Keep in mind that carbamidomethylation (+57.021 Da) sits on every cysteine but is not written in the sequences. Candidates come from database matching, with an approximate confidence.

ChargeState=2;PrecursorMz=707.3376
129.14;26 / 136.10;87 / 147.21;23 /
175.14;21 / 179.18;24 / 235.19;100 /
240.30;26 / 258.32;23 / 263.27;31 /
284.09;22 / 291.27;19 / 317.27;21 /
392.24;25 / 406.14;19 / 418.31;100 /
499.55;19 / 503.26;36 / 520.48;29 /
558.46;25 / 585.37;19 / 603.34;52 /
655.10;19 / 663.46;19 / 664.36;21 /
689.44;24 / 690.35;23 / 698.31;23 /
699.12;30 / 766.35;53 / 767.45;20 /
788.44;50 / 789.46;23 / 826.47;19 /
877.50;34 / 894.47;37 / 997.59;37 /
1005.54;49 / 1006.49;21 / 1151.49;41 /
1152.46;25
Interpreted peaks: 129.14 (y(1)-H2O+), 147.21 (y(1)+), 235.19 (a(2)+), 263.27 (b(2)+), 392.24 (b(3)+), 418.31 (y(4)+), 503.26 (b(4)-NH3+), 520.48 (b(4)+), 585.37 (y(6)-H2O+), 603.34 (y(6)+), 698.31 (prec-H2O++), 766.35 (y(7)+), 767.45 (y(7)+ iso1), 894.47 (y(8)+), 1151.49 (y(10)+), 1152.46 (y(10)+ iso1)
What it could be:
#1 YVEQQYGQPSSK [confident]
Monoisotopic mass: 1412.6572 Da | Source protein: Solute carrier organic anion transporter family member 1B1 (SLCO1B1, Q9Y6L6) | Protein positions: 362-373 | Protein's organism: Homo sapiens

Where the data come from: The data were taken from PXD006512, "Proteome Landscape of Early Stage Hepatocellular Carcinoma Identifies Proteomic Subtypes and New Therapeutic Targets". Sample from Homo sapiens. The peptides come from proteins digested with trypsin. Mass spectrometer: Orbitrap Fusion. Fragmentation method: HCD. Low-resolution MS/MS; allow 0.5 m/z on fragment masses.